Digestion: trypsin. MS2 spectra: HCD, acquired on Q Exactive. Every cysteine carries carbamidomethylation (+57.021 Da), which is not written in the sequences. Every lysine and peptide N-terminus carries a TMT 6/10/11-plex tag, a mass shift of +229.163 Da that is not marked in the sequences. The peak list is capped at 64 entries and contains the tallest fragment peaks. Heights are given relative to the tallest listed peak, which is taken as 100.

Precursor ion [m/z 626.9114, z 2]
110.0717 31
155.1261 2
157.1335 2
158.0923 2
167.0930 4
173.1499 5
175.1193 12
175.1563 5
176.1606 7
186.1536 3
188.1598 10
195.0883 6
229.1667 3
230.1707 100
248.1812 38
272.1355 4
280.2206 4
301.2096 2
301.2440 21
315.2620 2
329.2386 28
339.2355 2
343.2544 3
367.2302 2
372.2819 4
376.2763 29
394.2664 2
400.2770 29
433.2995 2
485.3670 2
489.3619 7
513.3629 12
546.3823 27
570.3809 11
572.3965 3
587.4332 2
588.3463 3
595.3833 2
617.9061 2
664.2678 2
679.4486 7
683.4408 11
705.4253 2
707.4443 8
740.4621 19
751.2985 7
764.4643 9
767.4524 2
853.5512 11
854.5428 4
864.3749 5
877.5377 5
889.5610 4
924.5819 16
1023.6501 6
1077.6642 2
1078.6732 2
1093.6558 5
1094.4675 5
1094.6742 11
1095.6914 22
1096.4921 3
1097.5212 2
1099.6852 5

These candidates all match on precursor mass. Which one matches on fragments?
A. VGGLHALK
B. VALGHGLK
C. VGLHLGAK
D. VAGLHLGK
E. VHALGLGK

Answer B: VALGHGLK.

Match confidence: almost certain
Identified fragments: 110.0717 (imm(H)); 167.0930 (int(GH-CO)); 195.0883 (int(GH)); 230.1707 (whole tag); 301.2440 (a1); 329.2386 (b1); 372.2819 (a2); 376.2763 (y1); 400.2770 (b2); 485.3670 (a3); 489.3619 (y2); 513.3629 (b3); 546.3823 (y3); 570.3809 (b4); 617.9061 (precursor-H2O^2); 679.4486 (a5); 683.4408 (y4); 707.4443 (b5); 740.4621 (y5); 764.4643 (b6); 853.5512 (y6); 877.5377 (b7); 924.5819 (y7)